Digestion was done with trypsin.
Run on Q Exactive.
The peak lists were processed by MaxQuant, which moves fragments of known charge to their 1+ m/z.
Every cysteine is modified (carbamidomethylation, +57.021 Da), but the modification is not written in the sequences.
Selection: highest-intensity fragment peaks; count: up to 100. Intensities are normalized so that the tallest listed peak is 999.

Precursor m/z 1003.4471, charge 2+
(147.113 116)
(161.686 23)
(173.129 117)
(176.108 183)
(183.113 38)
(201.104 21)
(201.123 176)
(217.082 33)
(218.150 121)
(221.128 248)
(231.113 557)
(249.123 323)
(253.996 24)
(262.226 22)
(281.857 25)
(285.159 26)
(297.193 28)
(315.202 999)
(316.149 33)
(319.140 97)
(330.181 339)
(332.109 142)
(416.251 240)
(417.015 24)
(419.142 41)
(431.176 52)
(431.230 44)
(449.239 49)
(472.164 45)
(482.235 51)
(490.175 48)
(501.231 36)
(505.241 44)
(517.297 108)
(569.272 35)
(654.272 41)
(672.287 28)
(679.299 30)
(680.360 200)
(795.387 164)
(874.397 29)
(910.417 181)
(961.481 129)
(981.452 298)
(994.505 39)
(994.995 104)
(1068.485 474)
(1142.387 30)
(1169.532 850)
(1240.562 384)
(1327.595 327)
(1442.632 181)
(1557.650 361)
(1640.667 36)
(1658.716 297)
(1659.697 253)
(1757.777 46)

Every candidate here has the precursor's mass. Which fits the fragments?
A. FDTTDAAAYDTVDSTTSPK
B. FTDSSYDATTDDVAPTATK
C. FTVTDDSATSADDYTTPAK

Which one? C, FTVTDDSATSADDYTTPAK. Totals of matched b and y ions: 1 for A, 4 for B and 20 for C.

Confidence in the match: 99%
Fragment matches:
- 147.113: y1
- 218.150: y2
- 315.202: y3
- 416.251: y4
- 517.297: y5
- 680.360: y6
- 795.387: y7
- 910.417: y8
- 981.452: y9
- 1068.485: y10
- 1169.532: y11
- 1240.562: y12
- 1327.595: y13
- 1442.632: y14
- 1557.650: y15
- 1658.716: y16
- 1757.777: y17
- 249.123: b2
- 449.239: b4
- 679.299: b6
- 201.123: y2-NH3
- 297.193: y3-H2O
- 231.113: b2-H2O
- 330.181: b3-H2O
- 431.230: b4-H2O
- 221.128: a2
- 217.082: int(TD)
- 316.149: int(VTD)
- 332.109: int(TDD)
- 419.142: int(TDDS)
- 431.176: int(VTDD)